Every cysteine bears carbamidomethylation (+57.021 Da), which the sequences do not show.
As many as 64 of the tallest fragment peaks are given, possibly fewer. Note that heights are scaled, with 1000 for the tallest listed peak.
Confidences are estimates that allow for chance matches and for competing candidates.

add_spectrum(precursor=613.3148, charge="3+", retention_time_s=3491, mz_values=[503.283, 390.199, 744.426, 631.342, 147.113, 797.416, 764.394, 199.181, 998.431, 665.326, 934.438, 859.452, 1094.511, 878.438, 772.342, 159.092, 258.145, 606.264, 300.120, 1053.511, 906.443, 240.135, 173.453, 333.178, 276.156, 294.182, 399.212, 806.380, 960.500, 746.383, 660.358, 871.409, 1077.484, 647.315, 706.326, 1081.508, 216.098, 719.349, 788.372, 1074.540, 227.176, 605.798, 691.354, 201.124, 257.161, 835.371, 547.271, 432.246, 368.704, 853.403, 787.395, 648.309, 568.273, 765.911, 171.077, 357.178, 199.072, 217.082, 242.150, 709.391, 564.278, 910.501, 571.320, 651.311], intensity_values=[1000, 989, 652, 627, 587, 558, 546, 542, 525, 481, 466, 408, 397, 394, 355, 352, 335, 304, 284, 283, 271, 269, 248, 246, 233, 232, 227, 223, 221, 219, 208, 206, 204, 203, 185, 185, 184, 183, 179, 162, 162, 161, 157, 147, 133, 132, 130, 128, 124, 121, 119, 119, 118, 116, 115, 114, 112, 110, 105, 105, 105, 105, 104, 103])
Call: SGYNK[Methyl]TVNTDIQLGGEK 85%
Mods: methylation on K5 | Precursor mass error: +0.4 ppm | Protein match: Outer membrane autotransporter barrel domain protein (HMPREF0397_1639, D5REK4) | Location: 1906-1922 | Stretches of unproven order: S1-Y3, N4-K5
Peak assignments:
y1	147.113
internal-TD-H2O	199.072
internal-TV	201.124
internal-NT	216.098
internal-TD	217.082
internal-IQ	242.150
internal-NK[Methyl]	257.161
y2-H2O	258.145
y2	276.156
y3	333.178
internal-DIQ	357.178
y4	390.199
y5	503.283
b5	564.278
y6	631.342
b6-H2O	647.315
b6	665.326
y7	744.426
b7-H2O	746.383
b7	764.394
y14++	765.911
y8	859.452
b8	878.438
y9	960.500
y10	1074.540
b10-NH3	1077.484
b10	1094.511

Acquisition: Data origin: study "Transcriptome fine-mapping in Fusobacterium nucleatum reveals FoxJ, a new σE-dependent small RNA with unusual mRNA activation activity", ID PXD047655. The sample under study is from Fusobacterium nucleatum subsp. nucleatum ATCC 23726. Proteins were subjected to digestion with trypsin. Peptides were fragmented with HCD and the spectra were recorded on Orbitrap Fusion.